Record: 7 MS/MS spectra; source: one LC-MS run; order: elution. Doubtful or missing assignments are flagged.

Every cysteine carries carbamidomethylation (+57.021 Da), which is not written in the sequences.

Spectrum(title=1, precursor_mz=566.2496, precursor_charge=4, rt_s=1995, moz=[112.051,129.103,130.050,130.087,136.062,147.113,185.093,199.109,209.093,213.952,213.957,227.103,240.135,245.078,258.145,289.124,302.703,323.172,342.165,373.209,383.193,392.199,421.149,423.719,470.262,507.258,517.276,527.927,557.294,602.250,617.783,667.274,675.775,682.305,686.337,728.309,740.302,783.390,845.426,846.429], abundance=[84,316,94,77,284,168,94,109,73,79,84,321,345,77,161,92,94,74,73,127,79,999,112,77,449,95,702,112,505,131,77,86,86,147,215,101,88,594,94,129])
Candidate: EKTPS(+79.97)PKEEDEEPESPPEK
Chance of being right: 65%
Other possibilities: EKT(+79.97)PSPKEEDEEPESPPEK (25%)
These differ only in where the modification sits.
From protein: Nuclear ubiquitous casein and cyclin-dependent kinase substrate 1 (NUCKS1, Q9H1E3); Measured neutral mass: 2260.969 Da
Explained peaks for the first candidate: 129.103 y1-H2O, 130.087 y1-NH3, 147.113 y1, 185.093 internal SP, 199.109 internal TP, 209.093 internal EP-H2O, 227.103 internal EP, 240.135 b2-H2O, 245.078 internal ED, 258.145 b2, 342.165 b3-NH3, 373.209 y3, 383.193 y7-H2O 2+, 392.199 y7 2+, 470.262 y4, 557.294 y5, 602.250 b10-H2O 2+, 675.775 b11 2+, 686.337 y6, 728.309 internal PKEEDE, 740.302 b12 2+, 783.390 y7

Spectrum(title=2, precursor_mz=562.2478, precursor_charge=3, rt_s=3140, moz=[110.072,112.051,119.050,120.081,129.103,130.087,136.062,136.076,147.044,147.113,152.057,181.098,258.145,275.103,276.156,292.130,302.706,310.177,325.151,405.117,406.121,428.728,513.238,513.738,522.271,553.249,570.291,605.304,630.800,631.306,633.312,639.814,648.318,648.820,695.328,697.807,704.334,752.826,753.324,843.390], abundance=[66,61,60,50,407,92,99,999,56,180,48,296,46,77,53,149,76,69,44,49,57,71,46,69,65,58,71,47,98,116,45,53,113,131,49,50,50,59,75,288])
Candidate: YQSS(+79.97)PAKPDSSFYK
Chance of being right: 75%
Other possibilities: YQS(+79.97)SPAKPDSSFYK (15%)
These differ only in where the modification sits.
From protein: Band 3 anion transport protein (SLC4A1, P02730); Measured neutral mass: 1683.722 Da
Explained peaks for the first candidate: 120.081 Imm-F, 129.103 y1-H2O, 130.087 y1-NH3, 136.076 Imm-Y, 147.113 y1, 275.103 b2-NH3, 292.130 b2, 310.177 y2, 570.291 y10 2+, 631.306 y5, 648.318 y12-H3PO4 2+, 648.820 y12-H3PO4 2+ iso1, 752.826 y13-NH3 2+, 753.324 y13-NH3 2+ iso1, 843.390 y7

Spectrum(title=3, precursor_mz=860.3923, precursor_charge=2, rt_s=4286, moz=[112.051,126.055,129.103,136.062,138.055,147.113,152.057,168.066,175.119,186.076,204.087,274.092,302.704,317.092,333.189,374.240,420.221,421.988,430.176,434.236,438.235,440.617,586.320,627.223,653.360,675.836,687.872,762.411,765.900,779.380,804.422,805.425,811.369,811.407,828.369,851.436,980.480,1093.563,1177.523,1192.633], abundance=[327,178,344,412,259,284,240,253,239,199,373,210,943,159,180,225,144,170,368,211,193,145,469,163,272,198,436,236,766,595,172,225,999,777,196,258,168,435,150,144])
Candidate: SCS(+79.97)LVLEHQPDNIK
Chance of being right: 80%
Other possibilities: S(+79.97)CSLVLEHQPDNIK (20%)
These differ only in where the modification sits.
From protein: Peptidyl-prolyl cis-trans isomerase FKBP8 (FKBP8, Q14318); Measured neutral mass: 1718.770 Da
Explained peaks for the first candidate: 129.103 y1-H2O, 147.113 y1, 317.092 b3-H3PO4, 374.240 y3, 430.176 b4-H3PO4, 586.320 y5, 627.223 b5, 653.360 y11 2+, 687.872 y12-H3PO4 2+, 811.407 precursor-H3PO4 2+, 851.436 y7, 980.480 y8, 1093.563 y9, 1192.633 y10

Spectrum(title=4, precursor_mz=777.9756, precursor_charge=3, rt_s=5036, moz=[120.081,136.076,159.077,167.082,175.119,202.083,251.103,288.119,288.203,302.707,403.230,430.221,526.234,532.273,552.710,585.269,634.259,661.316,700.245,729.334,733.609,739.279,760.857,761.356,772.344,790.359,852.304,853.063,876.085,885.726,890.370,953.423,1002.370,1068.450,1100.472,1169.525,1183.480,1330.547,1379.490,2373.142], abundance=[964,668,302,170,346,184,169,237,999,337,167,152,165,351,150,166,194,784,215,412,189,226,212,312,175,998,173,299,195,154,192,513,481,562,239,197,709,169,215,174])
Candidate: FRGS(+79.97)GDTSNFDDYEEEDIR
Chance of being right: 95%
From protein: cAMP-dependent protein kinase catalytic subunit beta (PRKACB, P22694); Measured neutral mass: 2330.905 Da
Explained peaks: 120.081 Imm-F, 136.076 Imm-Y, 175.119 y1, 202.083 internal SN, 288.203 y2, 403.230 y3, 430.221 b4-H3PO4, 526.234 b10-H3PO4 2+, 532.273 y4, 661.316 y5, 700.245 b6, 772.344 y6-H2O, 790.359 y6, 953.423 y7, 1002.370 b9, 1068.450 y8, 1183.480 y9, 1330.547 y10, 1379.490 b12

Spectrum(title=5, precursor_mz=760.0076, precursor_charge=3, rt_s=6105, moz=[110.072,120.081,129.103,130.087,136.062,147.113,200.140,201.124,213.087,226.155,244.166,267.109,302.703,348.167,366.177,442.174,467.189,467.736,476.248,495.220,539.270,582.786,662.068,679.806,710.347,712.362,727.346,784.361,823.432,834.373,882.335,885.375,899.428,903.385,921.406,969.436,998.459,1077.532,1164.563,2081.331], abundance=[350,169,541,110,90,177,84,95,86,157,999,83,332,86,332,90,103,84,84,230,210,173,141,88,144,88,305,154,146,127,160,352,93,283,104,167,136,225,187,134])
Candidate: DLHESSFSLSGS(+79.97)QIDDHVPK
Chance of being right: 98%
From protein: Dihydropyrimidinase-related protein 5 (DPYSL5, Q9BPU6); Measured neutral mass: 2277.001 Da
Explained peaks: 110.072 Imm-H, 120.081 Imm-F, 129.103 y1-H2O, 130.087 y1-NH3, 147.113 y1, 201.124 a2, 226.155 y2-H2O, 244.166 y2, 267.109 internal HE, 348.167 b3-H2O, 366.177 b3, 467.189 internal DDHV, 467.736 y8-NH3 2+, 476.248 y8 2+, 495.220 b4, 539.270 y10-H3PO4 2+, 582.786 y11-H3PO4 2+, 679.806 y12-NH3 2+, 710.347 y6, 727.346 precursor-H3PO4 3+, 823.432 y7, 885.375 b8-H2O, 903.385 b8, 998.459 b9-H2O, 1077.532 y10-H3PO4, 1164.563 y11-H3PO4

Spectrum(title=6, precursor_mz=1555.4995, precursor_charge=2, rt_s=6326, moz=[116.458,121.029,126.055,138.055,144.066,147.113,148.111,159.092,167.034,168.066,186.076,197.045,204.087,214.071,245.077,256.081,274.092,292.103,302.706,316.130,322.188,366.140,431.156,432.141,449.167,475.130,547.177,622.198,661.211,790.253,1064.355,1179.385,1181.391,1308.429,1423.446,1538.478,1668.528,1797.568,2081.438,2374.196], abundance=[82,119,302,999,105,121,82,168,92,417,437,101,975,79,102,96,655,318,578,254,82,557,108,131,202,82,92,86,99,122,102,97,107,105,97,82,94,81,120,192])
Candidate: AIHSS(+79.97)DEDEDEDDEEDFEDDDEWED
Chance of being right: 45%
Other possibilities: AIHS(+79.97)SDEDEDEDDEEDFEDDDEWED (45%)
These differ only in where the modification sits.
From protein: Actin nucleation-promoting factor WASL (WASL, O00401); Measured neutral mass: 3108.984 Da
Explained peaks for the first candidate: 159.092 Imm-W, 245.077 y2-H2O, 322.188 b3, 431.156 y3-H2O, 449.167 y3, 790.253 y6-H2O, 1064.355 b9, 1179.385 b10, 1181.391 y9-H2O, 1308.429 b11, 1423.446 b12, 1538.478 b13

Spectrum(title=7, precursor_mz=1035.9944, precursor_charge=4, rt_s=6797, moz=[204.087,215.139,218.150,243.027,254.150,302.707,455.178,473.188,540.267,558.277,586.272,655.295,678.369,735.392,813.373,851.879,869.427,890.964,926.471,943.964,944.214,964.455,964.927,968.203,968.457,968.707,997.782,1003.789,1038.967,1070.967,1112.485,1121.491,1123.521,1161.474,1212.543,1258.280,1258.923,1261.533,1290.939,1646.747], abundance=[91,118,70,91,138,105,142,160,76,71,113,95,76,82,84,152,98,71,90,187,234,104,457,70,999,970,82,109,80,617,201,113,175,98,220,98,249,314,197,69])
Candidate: GTLPPAALEPQTTVIHNPVDGIKESSDSANTT(+79.97)IEDEDAK
Chance of being right: 15%
Other possibilities: GTLPPAALEPQTTVIHNPVDGIKESSDS(+79.97)ANTTIEDEDAK (10%); GTLPPAALEPQTTVIHNPVDGIKESSDSANT(+79.97)TIEDEDAK (10%); GTLPPAALEPQTTVIHNPVDGIKESS(+79.97)DSANTTIEDEDAK (5%)
These differ only in where the modification sits.
Measured neutral mass: 4139.948 Da
Explained peaks for the first candidate: 218.150 y2, 254.150 b3-H2O, 968.203 y36 4+

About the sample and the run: Source organism: Homo sapiens. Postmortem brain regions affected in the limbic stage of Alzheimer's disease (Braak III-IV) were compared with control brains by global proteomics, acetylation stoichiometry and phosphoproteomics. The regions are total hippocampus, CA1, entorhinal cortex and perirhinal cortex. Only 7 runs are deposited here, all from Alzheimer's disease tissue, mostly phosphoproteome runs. Conditions of this sample: material: brain tissue, hippocampal formation; clinical group: Alzheimer's disease (Braak stage III-IV); extract: Fe(III)-IMAC phosphopeptide enrichment. Enzymatic digestion was performed using trypsin. How were the spectra acquired? On Q Exactive HF, using HCD.